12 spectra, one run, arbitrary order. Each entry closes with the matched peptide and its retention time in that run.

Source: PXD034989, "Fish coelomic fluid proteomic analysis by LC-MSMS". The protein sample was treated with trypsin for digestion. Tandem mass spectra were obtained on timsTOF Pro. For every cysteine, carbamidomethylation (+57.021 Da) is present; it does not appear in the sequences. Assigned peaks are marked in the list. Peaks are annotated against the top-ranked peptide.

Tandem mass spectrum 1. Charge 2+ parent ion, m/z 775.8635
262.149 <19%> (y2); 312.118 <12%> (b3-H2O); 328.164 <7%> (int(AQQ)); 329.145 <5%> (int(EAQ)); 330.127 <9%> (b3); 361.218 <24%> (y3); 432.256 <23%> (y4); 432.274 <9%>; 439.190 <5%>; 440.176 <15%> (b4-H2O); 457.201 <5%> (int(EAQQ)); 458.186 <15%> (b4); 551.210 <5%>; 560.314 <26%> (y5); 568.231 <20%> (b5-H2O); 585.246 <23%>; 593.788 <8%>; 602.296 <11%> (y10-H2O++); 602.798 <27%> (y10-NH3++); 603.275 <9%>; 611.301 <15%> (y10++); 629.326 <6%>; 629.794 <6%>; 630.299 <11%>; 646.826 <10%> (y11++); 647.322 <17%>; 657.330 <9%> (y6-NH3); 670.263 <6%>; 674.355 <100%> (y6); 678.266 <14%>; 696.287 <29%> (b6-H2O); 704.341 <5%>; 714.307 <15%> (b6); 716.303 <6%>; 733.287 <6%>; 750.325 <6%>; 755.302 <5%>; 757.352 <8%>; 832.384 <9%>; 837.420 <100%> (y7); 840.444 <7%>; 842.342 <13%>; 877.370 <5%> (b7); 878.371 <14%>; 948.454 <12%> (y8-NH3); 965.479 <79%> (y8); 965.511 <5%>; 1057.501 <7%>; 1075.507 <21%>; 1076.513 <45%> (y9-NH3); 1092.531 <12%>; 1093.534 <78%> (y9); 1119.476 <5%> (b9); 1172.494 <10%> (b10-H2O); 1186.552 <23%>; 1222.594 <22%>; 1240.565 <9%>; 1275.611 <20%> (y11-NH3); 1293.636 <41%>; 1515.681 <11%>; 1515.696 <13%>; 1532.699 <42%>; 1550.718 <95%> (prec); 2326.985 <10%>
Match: EEAQQQYNQAVSR
Probability correct: 99%
Could also be: none in contention
Elution time: 15.9 minutes

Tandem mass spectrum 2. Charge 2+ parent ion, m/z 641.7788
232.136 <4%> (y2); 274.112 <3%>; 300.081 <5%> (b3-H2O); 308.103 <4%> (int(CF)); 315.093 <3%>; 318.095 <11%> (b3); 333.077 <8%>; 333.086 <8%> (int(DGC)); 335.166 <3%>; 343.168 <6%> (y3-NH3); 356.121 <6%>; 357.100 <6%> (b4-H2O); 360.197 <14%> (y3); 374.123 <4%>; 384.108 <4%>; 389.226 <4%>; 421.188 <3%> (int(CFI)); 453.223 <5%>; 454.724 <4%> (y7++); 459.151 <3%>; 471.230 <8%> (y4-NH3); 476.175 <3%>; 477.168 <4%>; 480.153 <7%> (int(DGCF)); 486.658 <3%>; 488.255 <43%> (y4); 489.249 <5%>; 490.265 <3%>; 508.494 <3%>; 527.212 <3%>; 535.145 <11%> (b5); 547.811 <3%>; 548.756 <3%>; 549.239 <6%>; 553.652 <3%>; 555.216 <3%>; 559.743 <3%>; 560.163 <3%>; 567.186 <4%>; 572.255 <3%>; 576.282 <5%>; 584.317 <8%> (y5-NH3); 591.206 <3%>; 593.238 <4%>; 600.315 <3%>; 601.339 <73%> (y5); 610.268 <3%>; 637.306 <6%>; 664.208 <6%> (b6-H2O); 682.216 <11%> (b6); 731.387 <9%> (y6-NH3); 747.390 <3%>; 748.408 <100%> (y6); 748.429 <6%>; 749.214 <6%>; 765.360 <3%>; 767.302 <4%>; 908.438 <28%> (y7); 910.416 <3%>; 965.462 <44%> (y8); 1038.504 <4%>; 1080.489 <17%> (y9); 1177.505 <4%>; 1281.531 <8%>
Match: DSDGCFIQQGR
Probability correct: 99%
Could also be: none in contention
Elution time: 25.9 minutes

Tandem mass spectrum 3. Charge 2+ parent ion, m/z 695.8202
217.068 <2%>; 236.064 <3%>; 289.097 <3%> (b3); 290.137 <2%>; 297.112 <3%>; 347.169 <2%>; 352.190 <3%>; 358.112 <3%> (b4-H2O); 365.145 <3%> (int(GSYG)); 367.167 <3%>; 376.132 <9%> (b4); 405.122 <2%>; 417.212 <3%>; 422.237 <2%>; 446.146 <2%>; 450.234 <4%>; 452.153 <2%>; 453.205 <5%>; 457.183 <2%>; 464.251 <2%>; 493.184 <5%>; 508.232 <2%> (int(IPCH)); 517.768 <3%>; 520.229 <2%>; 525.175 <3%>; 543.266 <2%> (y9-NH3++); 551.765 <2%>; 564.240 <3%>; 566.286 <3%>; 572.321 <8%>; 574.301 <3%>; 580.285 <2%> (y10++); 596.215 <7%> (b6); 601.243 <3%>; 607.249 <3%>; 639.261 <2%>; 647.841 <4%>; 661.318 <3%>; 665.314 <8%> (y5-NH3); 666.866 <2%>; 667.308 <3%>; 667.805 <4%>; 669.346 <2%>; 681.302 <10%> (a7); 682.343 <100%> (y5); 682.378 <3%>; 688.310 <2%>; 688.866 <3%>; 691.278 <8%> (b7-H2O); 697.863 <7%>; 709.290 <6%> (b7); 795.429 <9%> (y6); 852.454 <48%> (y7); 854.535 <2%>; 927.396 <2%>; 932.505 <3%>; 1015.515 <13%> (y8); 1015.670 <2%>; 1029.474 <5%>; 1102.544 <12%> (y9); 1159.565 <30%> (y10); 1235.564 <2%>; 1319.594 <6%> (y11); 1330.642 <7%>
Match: ACGSYGIPCHLR
Probability correct: 99%
Could also be: none in contention
Elution time: 30.2 minutes

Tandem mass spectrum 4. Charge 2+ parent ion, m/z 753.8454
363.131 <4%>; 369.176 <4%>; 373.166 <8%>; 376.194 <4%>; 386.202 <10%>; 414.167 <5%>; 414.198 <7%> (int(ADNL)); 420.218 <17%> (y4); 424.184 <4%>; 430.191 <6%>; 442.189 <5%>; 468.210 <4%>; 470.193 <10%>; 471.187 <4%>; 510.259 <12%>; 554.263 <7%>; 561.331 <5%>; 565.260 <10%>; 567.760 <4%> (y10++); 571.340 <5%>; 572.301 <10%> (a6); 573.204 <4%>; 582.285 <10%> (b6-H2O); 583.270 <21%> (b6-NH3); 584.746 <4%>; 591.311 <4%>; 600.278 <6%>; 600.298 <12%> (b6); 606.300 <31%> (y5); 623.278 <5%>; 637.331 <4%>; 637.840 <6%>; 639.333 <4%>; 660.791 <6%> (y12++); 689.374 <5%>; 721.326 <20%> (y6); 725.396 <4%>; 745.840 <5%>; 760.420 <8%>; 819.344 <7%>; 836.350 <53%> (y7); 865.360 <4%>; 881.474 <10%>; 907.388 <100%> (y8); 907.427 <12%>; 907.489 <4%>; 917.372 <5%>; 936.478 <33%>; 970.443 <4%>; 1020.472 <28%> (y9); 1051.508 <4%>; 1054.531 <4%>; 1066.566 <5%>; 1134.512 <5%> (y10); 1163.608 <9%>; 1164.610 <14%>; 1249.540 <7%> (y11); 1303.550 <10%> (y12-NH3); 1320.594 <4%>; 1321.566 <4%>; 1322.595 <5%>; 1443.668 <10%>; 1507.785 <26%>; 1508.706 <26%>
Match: SVADNLADDWGSTR
Probability correct: 99%
Could also be: none in contention
Elution time: 52.8 minutes

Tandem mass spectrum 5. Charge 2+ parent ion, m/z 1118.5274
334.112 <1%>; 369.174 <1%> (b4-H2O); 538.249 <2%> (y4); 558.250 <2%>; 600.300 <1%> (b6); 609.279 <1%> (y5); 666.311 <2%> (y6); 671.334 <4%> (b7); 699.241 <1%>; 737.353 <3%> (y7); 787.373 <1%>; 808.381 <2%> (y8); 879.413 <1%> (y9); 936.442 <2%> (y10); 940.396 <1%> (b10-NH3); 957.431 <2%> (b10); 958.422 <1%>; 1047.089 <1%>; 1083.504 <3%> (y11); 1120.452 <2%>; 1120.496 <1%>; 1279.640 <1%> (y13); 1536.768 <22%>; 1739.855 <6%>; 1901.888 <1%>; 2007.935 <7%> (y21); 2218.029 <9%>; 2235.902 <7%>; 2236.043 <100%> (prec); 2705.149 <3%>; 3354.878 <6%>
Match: EVTGVNADGNPVFGAAAGAEDFK
Probability correct: 99%
Could also be: none in contention
Elution time: 69.8 minutes

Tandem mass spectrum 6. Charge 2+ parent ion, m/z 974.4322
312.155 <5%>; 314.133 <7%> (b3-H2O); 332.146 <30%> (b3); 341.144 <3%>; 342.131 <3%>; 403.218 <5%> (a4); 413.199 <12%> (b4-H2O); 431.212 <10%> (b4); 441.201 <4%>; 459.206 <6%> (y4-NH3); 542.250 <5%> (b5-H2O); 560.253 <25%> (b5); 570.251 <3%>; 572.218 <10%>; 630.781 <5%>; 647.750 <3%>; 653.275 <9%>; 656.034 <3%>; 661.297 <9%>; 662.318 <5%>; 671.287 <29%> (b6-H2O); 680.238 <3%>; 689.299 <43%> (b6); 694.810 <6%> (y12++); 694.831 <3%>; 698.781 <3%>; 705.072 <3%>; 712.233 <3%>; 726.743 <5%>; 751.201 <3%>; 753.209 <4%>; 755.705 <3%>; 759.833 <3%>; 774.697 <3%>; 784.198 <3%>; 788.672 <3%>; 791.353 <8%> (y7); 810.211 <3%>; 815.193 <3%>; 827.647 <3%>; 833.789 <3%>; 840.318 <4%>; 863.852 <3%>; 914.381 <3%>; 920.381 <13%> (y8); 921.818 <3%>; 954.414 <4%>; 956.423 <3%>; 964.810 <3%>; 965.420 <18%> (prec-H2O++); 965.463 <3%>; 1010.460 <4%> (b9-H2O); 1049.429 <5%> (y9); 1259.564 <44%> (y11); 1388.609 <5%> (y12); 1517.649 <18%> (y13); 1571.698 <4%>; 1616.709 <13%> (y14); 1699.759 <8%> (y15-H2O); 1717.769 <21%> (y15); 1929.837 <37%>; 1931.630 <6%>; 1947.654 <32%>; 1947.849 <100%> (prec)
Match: TETVEEPIEEEDAEAEK
Probability correct: 99%
Could also be: none in contention
Elution time: 40.5 minutes

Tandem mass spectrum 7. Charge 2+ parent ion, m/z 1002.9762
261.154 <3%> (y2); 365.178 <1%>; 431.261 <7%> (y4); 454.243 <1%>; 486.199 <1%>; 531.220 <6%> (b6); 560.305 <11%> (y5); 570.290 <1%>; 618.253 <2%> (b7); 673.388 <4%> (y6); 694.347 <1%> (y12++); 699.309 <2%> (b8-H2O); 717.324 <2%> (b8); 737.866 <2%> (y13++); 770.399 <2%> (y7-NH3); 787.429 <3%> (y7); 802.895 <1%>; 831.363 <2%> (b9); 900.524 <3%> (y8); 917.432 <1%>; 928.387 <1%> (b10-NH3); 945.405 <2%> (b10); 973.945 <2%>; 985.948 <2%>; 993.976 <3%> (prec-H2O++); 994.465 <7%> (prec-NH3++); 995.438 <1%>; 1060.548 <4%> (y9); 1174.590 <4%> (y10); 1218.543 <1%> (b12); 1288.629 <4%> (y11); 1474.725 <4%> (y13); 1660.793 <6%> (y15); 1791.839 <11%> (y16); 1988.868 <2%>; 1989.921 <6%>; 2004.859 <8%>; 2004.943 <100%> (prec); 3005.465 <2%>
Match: GGVMGESVNNCLNLEGINK
Probability correct: 99%
Could also be: none in contention
Elution time: 63.4 minutes

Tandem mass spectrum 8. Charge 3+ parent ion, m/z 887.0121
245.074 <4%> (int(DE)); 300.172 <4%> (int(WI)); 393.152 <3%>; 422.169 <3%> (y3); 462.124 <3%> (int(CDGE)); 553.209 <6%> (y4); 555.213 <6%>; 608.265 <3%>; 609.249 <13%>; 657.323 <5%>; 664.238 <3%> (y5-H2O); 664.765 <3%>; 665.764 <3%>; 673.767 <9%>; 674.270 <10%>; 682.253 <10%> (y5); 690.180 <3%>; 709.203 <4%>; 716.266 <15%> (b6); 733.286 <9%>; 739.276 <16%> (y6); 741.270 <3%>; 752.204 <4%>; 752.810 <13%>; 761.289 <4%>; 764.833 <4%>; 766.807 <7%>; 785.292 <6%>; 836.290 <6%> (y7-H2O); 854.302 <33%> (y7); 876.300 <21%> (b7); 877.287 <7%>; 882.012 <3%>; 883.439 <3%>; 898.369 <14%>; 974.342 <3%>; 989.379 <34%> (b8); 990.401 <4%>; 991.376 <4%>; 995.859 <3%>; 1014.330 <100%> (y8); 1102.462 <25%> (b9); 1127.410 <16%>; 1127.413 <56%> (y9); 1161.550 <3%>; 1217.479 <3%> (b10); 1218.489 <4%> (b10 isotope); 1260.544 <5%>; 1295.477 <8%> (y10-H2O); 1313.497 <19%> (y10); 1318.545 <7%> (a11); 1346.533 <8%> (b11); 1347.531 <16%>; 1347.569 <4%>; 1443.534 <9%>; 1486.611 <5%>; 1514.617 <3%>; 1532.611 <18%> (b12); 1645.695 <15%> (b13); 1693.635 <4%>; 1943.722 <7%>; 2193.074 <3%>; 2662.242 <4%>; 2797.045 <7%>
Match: CPNSQECLLDEWICDGEMDCK
Probability correct: 98%
Could also be: none in contention
Elution time: 81.7 minutes

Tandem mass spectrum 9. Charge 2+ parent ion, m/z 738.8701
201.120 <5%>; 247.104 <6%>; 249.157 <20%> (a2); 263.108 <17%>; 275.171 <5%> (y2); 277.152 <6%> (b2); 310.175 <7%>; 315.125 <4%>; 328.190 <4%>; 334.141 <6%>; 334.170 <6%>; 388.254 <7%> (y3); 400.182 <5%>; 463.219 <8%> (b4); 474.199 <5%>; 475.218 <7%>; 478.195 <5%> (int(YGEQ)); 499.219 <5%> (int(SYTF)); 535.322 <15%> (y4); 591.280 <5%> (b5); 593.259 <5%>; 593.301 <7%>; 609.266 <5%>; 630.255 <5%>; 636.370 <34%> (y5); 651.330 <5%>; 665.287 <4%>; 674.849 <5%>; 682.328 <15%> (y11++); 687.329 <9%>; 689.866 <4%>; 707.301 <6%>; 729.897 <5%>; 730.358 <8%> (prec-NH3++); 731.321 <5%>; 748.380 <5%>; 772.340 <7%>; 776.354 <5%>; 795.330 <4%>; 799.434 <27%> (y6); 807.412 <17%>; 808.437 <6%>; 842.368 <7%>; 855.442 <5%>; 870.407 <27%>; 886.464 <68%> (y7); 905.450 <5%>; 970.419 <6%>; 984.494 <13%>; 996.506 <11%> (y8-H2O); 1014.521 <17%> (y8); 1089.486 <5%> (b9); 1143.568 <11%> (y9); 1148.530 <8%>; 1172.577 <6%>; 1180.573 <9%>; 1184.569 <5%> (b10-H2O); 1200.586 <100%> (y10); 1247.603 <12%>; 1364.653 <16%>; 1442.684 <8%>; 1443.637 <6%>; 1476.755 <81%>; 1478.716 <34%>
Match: LYGEQSYTFIQK
Probability correct: 99%
Could also be: none in contention
Elution time: 51.5 minutes

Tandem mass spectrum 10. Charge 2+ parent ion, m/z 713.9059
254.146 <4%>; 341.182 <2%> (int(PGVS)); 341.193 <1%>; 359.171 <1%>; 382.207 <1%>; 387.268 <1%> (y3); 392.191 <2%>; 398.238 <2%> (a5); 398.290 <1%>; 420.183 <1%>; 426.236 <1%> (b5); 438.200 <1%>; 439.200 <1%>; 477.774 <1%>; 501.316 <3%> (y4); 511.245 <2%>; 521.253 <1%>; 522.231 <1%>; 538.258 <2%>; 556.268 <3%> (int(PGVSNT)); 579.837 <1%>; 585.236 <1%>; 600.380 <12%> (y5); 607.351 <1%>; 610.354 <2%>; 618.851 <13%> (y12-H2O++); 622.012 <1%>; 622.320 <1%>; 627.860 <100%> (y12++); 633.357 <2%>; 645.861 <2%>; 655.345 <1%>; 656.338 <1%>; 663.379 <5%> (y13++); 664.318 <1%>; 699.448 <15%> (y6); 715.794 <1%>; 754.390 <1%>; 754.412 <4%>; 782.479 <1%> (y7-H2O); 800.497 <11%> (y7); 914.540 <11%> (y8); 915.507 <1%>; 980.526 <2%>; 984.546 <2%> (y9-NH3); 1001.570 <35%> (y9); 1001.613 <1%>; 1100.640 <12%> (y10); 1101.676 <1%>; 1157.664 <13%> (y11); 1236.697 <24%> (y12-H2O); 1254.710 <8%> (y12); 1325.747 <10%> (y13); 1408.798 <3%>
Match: TAPGVSNTVVNIVR
Probability correct: 99%
Could also be: none in contention
Elution time: 52.7 minutes

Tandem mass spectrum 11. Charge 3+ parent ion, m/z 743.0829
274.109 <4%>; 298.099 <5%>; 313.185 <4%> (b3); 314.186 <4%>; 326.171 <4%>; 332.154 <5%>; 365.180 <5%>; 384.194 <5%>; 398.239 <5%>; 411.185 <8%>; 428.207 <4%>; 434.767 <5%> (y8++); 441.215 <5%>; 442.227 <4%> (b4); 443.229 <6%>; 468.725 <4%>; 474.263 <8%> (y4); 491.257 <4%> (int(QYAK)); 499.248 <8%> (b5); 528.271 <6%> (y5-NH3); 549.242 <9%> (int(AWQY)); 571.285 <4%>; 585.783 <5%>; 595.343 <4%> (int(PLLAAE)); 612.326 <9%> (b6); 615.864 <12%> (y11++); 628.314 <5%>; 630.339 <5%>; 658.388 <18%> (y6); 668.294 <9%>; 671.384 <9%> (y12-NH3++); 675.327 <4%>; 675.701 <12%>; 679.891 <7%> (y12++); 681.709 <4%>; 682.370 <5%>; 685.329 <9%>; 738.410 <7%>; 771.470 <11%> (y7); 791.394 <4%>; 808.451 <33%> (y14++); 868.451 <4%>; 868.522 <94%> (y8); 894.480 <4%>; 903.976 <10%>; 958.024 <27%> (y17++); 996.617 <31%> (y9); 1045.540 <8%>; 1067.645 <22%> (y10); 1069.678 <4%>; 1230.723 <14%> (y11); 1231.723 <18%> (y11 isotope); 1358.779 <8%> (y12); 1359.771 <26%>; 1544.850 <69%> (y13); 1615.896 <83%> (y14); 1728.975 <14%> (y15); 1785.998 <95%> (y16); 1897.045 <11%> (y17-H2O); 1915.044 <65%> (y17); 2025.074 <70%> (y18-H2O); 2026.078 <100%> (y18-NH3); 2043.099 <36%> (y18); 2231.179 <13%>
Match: ALQEGIAWQYAKPLLAAEVR
Probability correct: 99%
Could also be: none in contention
Elution time: 80.0 minutes

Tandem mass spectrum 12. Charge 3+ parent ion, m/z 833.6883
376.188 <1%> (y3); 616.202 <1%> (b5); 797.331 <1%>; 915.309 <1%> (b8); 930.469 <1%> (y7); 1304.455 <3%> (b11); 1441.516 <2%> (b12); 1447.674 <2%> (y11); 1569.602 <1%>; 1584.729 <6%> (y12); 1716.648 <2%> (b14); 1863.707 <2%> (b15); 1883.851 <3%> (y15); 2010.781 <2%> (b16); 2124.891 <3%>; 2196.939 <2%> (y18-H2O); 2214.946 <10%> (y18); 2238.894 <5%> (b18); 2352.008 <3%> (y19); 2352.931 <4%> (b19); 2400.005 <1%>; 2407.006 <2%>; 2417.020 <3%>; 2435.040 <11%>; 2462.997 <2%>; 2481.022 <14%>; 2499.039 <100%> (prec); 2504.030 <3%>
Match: M[+15.9949]HSEDSPDHHDHQFFFLDNK
Probability correct: 99%
Could also be: none in contention
Elution time: 37.9 minutes